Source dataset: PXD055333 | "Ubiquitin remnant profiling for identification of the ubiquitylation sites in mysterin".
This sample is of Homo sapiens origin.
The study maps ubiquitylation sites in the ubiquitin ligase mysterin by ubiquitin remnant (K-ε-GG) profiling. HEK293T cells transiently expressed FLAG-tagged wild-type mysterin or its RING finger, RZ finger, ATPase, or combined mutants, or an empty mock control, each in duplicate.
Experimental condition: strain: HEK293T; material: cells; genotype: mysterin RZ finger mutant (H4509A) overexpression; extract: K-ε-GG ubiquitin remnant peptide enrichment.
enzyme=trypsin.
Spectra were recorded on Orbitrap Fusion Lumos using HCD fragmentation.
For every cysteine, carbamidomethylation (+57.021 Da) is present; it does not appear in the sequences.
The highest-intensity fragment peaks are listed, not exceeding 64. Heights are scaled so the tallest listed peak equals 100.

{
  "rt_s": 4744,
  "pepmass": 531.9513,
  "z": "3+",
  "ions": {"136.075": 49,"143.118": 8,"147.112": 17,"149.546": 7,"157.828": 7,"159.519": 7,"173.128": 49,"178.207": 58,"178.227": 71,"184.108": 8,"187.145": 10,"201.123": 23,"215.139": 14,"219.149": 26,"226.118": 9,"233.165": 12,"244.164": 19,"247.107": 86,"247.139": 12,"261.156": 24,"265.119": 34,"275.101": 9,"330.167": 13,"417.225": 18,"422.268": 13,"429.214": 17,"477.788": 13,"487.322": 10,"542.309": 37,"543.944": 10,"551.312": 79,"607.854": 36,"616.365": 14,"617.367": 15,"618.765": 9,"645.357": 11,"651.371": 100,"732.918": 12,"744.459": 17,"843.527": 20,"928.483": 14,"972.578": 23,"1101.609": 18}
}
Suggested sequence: EYSLEEVKELLNK (confident, 99%)
Modified residues: none
Monoisotopic mass: 1592.8298 Da
Mass error: +1.5 ppm
Matched intensity: 58%
Backbone bonds with an ion: 10 of 12
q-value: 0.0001
Taxon: Homo sapiens
Measured neutral mass: 1592.832 Da
Stretches of unproven order: E1-Y2
Peak identities: 136.075 (immonium Y) | 147.112 (y1) | 173.128 (SL-CO internal) | 201.123 (SL internal) | 244.164 (y4++) | 261.156 (y2) | 265.119 (a2) | 275.101 (b2-H2O) | 330.167 (SLE internal) | 422.268 (y7++) | 477.788 (y8-H2O++) | 487.322 (y4) | 542.309 (y9-H2O++) | 551.312 (y9++) | 607.854 (y10++) | 616.365 (y5) | 651.371 (y11++) | 744.459 (y6) | 843.527 (y7) | 972.578 (y8) | 1101.609 (y9)